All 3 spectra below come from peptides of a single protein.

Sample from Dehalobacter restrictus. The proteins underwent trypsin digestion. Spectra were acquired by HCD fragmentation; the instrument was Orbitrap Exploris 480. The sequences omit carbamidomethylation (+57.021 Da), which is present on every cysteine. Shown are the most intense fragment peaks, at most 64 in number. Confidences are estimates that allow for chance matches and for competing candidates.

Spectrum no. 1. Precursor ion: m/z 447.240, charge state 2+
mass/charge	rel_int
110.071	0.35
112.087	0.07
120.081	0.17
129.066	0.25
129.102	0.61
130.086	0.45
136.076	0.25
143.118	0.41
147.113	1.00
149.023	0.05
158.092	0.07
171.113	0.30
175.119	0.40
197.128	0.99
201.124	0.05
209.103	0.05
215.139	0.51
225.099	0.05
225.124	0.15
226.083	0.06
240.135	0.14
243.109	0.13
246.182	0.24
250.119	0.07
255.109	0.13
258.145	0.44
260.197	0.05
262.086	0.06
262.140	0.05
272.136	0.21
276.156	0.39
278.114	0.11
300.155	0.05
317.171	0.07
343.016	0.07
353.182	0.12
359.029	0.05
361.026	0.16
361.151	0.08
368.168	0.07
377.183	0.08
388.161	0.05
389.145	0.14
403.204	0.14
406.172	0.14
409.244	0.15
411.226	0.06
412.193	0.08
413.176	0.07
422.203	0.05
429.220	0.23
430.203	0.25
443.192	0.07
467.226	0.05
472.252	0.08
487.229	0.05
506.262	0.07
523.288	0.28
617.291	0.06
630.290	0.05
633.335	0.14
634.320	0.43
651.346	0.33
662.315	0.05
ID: EIQNYVK (near certain)
Matched peaks: 147.113: y1, 246.182: y2, 409.244: y3, 523.288: y4, 651.346: y5, 129.102: y1-H2O, 130.086: y1-NH3, 506.262: y4-NH3, 634.320: y5-NH3, 225.124: b2-H2O, 353.182: b3-H2O, 467.226: b4-H2O, 630.290: b5-H2O, 215.139: a2, 377.183: internal NYV, 406.172: internal QNY, 136.076: immonium Y

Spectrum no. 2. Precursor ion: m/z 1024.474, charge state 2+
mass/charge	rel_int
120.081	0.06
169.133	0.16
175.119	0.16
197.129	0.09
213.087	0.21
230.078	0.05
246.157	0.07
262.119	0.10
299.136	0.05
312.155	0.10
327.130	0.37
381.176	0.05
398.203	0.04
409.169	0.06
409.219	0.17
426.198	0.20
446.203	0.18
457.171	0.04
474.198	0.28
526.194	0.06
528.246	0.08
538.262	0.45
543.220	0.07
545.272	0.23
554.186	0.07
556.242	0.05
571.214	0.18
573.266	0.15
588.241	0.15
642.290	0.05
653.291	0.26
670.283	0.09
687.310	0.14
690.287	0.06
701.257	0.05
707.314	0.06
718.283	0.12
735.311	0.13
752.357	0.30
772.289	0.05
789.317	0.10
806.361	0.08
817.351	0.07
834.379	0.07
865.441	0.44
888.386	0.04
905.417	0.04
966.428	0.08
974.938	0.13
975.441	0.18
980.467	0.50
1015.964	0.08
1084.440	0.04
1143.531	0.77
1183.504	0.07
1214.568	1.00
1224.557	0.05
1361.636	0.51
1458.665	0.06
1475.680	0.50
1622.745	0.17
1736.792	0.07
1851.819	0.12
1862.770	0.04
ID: VPDNFNFAYDIVDEYAR (near certain)
Matched peaks: 175.119: y1, 246.157: y2, 409.219: y3, 538.262: y4, 653.291: y5, 752.357: y6, 865.441: y7, 980.467: y8, 1143.531: y9, 1214.568: y10, 1361.636: y11, 1475.680: y12, 1622.745: y13, 1736.792: y14, 1851.819: y15, 974.938: y16++, 197.129: b2, 312.155: b3, 426.198: b4, 573.266: b5, 687.310: b6, 834.379: b7, 905.417: b8, 1183.504: b10, 1458.665: y12-NH3, 966.428: y16-NH3++, 409.169: b4-NH3, 556.242: b5-NH3, 670.283: b6-NH3, 817.351: b7-NH3, 888.386: b8-NH3, 169.133: a2, 398.203: a4, 545.272: a5, 1015.964: precursor-NH3++, 213.087: internal PD, 230.078: internal DN, 262.119: internal NF, 327.130: internal PDN, 474.198: internal PDNF, 588.241: internal PDNFN, 735.311: internal PDNFNF, 120.081: immonium F, 975.441: y16++ 13C

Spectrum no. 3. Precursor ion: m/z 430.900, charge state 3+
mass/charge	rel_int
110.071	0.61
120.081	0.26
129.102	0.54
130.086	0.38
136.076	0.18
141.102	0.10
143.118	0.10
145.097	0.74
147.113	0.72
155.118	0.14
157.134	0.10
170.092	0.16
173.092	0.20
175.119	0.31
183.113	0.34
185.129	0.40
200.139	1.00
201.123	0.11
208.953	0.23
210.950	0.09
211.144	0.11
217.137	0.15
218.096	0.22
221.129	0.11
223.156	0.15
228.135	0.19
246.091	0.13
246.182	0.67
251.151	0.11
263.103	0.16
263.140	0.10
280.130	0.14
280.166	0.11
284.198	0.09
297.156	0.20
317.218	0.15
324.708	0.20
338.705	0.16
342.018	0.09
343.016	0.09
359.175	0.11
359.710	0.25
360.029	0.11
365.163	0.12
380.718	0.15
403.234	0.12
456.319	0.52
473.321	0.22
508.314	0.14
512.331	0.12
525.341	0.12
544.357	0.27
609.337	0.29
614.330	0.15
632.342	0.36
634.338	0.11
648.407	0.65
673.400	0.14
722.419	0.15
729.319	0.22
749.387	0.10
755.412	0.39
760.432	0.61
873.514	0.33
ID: TANMLSEAGIRK (near certain)
Matched peaks: 147.113: y1, 473.321: y4, 544.357: y5, 673.400: y6, 760.432: y7, 380.718: y7++, 873.514: y8, 173.092: b2, 129.102: y1-H2O, 130.086: y1-NH3, 200.139: y3-NH3++, 729.319: b7-H2O, 145.097: a2, 359.175: internal NML

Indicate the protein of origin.
AMP-binding protein (GQ588_08045, A0A857DJP8).

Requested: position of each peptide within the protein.
VPDNFNFAYDIVDEYAR (27-43), TANMLSEAGIRK (75-86), EIQNYVK (511-517).

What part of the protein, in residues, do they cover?
Sequence coverage: 36/560 residues, 6%.